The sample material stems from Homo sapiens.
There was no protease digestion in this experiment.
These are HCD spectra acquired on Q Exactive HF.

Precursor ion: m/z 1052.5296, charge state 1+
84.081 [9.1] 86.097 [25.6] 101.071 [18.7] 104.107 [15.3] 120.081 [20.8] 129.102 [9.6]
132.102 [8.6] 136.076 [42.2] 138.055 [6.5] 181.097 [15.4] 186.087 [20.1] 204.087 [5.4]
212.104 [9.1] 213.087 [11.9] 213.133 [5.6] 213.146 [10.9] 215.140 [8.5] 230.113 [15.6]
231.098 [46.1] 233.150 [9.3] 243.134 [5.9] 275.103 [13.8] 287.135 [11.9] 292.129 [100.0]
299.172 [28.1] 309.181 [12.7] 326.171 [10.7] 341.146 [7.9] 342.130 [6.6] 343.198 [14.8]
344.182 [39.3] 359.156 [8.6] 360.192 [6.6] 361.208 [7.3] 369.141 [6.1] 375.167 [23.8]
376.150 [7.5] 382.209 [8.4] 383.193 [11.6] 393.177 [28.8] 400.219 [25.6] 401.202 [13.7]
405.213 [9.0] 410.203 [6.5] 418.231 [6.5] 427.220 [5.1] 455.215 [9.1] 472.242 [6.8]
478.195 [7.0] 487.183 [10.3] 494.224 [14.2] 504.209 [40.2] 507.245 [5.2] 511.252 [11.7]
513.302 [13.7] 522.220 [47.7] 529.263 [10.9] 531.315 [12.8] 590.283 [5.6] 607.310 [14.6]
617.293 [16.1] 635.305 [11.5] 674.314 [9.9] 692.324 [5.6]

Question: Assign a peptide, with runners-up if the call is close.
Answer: YQTEIGQTL (prob. 99%)

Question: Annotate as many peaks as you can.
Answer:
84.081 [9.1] [?] 86.097 [25.6] [immonium L/I] 101.071 [18.7] [immonium Q] 104.107 [15.3] [?] 120.081 [20.8] [?] 129.102 [9.6] [?]
132.102 [8.6] [y1] 136.076 [42.2] [immonium Y] 138.055 [6.5] [?] 181.097 [15.4] [?] 186.087 [20.1] [internal-GQ] 204.087 [5.4] [?]
212.104 [9.1] [internal-QT-H2O] 213.087 [11.9] [internal-TE-H2O] 213.133 [5.6] [?] 213.146 [10.9] [?] 215.140 [8.5] [y2-H2O] 230.113 [15.6] [internal-QT]
231.098 [46.1] [internal-TE] 233.150 [9.3] [y2] 243.134 [5.9] [internal-EI] 275.103 [13.8] [?] 287.135 [11.9] [internal-GQT] 292.129 [100.0] [b2]
299.172 [28.1] [internal-IGQ] 309.181 [12.7] [?] 326.171 [10.7] [internal-TEI-H2O] 341.146 [7.9] [internal-QTE-H2O] 342.130 [6.6] [?] 343.198 [14.8] [y3-H2O]
344.182 [39.3] [internal-TEI] 359.156 [8.6] [internal-QTE] 360.192 [6.6] [?] 361.208 [7.3] [y3] 369.141 [6.1] [?] 375.167 [23.8] [?]
376.150 [7.5] [?] 382.209 [8.4] [?] 383.193 [11.6] [?] 393.177 [28.8] [b3] 400.219 [25.6] [y4-H2O] 401.202 [13.7] [y4-NH3]
405.213 [9.0] [?] 410.203 [6.5] [?] 418.231 [6.5] [y4] 427.220 [5.1] [?] 455.215 [9.1] [?] 472.242 [6.8] [internal-QTEI]
478.195 [7.0] [?] 487.183 [10.3] [?] 494.224 [14.2] [a4] 504.209 [40.2] [b4-H2O] 507.245 [5.2] [?] 511.252 [11.7] [?]
513.302 [13.7] [y5-H2O] 522.220 [47.7] [b4] 529.263 [10.9] [?] 531.315 [12.8] [y5] 590.283 [5.6] [?] 607.310 [14.6] [a5]
617.293 [16.1] [b5-H2O] 635.305 [11.5] [b5] 674.314 [9.9] [b6-H2O] 692.324 [5.6] [b6]